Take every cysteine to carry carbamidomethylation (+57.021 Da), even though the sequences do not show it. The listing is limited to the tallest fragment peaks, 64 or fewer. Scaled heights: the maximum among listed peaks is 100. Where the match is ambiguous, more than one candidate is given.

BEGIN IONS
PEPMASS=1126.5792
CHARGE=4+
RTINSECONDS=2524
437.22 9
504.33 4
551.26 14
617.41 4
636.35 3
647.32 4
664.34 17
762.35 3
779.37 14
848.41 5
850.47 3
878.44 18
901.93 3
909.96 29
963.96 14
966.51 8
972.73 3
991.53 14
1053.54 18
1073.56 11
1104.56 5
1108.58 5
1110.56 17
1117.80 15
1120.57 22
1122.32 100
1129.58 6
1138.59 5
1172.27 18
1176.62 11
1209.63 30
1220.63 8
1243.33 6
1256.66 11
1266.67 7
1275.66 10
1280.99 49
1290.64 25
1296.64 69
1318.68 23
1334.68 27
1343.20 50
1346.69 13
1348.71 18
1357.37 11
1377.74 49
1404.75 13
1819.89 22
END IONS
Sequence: LGEHNIDVLEGNEQFINAAK[+6.0201]IITHPNFNGNTLDNDIM[+15.9949]LIK[+6.0201]
Posterior probability: 55%
Next best: another sequence or form (45%)
Precursor neutral mass: 4502.288 Da
Peak identities: 437.22 = b4, 551.26 = b5, 636.35 = a6, 647.32 = b6-NH3, 664.34 = b6, 762.35 = b7-NH3, 779.37 = b7, 848.41 = b15 2+, 850.47 = y7-H2O, 878.44 = b8, 966.51 = y8-NH3, 991.53 = b9, 1120.57 = b10, 1122.32 = precursor-NH3 4+, 1404.75 = y25 2+

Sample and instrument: Sample source (organism): Arabidopsis thaliana. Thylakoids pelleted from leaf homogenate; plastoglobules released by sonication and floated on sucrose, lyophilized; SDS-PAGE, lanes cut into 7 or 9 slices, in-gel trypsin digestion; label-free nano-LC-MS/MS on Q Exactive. Sample details: strain: Col-0; time: 2.5 weeks growth; medium: soil, 16 hour photoperiod. enzyme=trypsin. Instrument: Q Exactive.